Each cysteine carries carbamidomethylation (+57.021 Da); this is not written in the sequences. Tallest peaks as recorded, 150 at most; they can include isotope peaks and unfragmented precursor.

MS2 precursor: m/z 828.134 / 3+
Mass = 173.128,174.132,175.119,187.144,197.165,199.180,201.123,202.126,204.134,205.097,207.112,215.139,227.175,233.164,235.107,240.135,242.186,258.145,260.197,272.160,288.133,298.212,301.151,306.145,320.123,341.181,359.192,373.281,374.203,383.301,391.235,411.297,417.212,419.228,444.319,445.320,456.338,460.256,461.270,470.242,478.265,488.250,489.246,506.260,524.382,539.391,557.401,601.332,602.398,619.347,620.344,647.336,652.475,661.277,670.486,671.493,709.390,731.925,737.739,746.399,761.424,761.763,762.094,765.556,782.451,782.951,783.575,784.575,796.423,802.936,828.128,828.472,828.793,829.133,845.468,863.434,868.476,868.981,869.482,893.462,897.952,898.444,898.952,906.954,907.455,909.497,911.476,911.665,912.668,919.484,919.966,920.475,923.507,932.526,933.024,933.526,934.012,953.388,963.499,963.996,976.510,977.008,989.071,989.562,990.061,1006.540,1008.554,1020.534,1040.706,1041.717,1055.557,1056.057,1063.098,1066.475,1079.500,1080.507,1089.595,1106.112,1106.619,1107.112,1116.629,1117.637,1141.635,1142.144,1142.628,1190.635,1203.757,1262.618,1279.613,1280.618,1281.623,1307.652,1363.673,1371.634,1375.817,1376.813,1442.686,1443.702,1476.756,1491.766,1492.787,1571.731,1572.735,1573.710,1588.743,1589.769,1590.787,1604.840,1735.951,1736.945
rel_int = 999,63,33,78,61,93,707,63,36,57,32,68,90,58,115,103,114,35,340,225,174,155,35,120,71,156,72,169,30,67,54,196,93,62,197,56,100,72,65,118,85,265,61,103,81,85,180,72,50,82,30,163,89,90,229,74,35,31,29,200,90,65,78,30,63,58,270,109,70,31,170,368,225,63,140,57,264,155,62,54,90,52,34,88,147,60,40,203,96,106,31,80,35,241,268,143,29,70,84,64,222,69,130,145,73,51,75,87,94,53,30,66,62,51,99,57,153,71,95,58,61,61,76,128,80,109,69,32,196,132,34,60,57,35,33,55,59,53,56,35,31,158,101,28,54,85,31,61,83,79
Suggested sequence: SLASFIKGDTSGDYEKLLLALIK
Assignment confidence: secure, 99%
Close rivals: none in contention
Theoretical neutral mass: 2481.3730 Da
Cleavages seen: 18 of 22
From protein: Annexin (DPMN_098065, A0A9D4R6A9)
Protein's organism: Dreissena polymorpha
Residues whose order the peaks leave open: S1-L2, G8-D9, G12-D13, I22-K23
What each peak is:
| m/z | ion |
|---|---|
| 173.128 | a2 |
| 174.132 | a2 13C |
| 187.144 | y3^2 |
| 199.180 | LL-CO internal |
| 201.123 | b2 |
| 202.126 | b2 13C |
| 207.112 | SF-CO internal |
| 227.175 | LL internal |
| 235.107 | SF internal |
| 240.135 | EK-H2O internal |
| 242.186 | y2-H2O |
| 258.145 | EK internal |
| 260.197 | y2 |
| 272.160 | b3 |
| 288.133 | ASF-H2O internal |
| 298.212 | LLA internal |
| 301.151 | KGD internal |
| 306.145 | ASF internal |
| 341.181 | b4-H2O |
| 359.192 | b4 |
| 373.281 | y3 |
| 411.297 | LLLA internal |
| 419.228 | LASF internal |
| 444.319 | y4 |
| 445.320 | y4 13C |
| 456.338 | y8^2 |
| 478.265 | a5 |
| 488.250 | b5-H2O |
| 506.260 | b5 |
| 557.401 | y5 |
| 601.332 | b6-H2O |
| 619.347 | b6 |
| 670.486 | y6 |
| 671.493 | y6 13C |
| 731.925 | y13^2 |
| 761.424 | y21^3 |
| 761.763 | y21^3 13C |
| 762.094 | y21^3 13C2 |
| 782.451 | y14^2 |
| 782.951 | y14^2 13C |
| 783.575 | y7 |
| 784.575 | y7 13C |
| 828.128 | precursor^3 |
| 868.476 | y16^2 |
| 868.981 | y16^2 13C |
| 869.482 | y16^2 13C2 |
| 897.952 | b17-H2O^2 |
| 906.954 | b17^2 |
| 907.455 | b17^2 13C |
| 911.665 | y8 |
| 912.668 | y8 13C |
| 919.484 | b9 |
| 923.507 | y17-H2O^2 |
| 932.526 | y17^2 |
| 933.024 | y17^2 13C |
| 933.526 | y17^2 13C2 |
| 963.499 | b18^2 |
| 963.996 | b18^2 13C |
| 989.071 | y18^2 |
| 1020.534 | b10 |
| 1040.706 | y9 |
| 1041.717 | y9 13C |
| 1055.557 | b20^2 |
| 1056.057 | b20^2 13C |
| 1106.112 | y20^2 |
| 1106.619 | y20^2 13C |
| 1107.112 | y20^2 13C2 |
| 1141.635 | y21^2 |
| 1142.144 | y21^2 13C |
| 1203.757 | y10 |
| 1279.613 | b13 |
| 1280.618 | b13 13C |
| 1281.623 | b13 13C2 |
| 1375.817 | y12 |
| 1376.813 | y12 13C |
| 1442.686 | b14 |
| 1443.702 | b14 13C |
| 1571.731 | b15 |
| 1572.735 | b15 13C |
| 1735.951 | y16 |
| 1736.945 | y16 13C |

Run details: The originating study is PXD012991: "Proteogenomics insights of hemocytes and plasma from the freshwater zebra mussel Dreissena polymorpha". The sample derives from Dreissena polymorpha. Enzyme used for proteolysis: trypsin. Instrument for these spectra: Q Exactive.